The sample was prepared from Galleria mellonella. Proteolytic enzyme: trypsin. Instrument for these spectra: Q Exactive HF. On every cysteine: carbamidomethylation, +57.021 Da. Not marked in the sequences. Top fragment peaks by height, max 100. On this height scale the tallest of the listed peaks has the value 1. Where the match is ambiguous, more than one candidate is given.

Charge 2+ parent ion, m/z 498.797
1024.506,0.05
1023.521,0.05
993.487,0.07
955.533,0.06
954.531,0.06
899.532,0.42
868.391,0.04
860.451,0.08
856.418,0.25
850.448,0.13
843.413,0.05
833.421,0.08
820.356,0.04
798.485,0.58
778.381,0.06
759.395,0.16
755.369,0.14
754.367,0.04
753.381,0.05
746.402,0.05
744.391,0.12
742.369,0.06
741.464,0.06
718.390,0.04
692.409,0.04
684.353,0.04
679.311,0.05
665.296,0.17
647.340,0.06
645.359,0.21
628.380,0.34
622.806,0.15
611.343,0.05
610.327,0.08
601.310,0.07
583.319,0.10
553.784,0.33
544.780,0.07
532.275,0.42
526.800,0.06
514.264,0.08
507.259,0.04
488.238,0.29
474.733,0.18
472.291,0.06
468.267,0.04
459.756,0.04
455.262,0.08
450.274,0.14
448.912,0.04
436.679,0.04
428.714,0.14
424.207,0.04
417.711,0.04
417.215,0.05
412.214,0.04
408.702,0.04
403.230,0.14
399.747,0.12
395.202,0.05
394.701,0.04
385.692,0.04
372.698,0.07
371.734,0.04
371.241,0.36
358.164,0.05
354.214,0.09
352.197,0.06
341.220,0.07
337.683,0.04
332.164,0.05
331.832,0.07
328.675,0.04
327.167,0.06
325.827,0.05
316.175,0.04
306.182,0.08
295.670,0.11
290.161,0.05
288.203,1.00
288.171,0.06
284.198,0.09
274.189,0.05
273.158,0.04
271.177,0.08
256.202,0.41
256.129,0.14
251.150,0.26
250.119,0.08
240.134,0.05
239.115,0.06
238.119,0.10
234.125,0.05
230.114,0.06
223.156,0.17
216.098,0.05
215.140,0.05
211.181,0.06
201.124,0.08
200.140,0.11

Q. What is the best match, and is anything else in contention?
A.
1) PTGIEKPVR: very high, 99%

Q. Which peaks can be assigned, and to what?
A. y2 = 274.189; y3 = 371.241; y5 = 628.380; y6 = 741.464; y7 = 798.485; y7++ = 399.747; y8 = 899.532; y8++ = 450.274; b3 = 256.129; y3-NH3 = 354.214; y5-NH3++ = 306.182; b3-H2O = 238.119; b8-NH3++ = 403.230

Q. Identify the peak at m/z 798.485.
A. Peak at m/z 798.485, assigned y7: the last 7 residues (GIEKPVR), charge 1+.

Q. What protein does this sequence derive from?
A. Apolipophorin isoform X1 (LOC113521068, A0A6J1X726), residues 106 to 114.

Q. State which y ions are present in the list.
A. y2, y3, y5, y6, y7 and y8.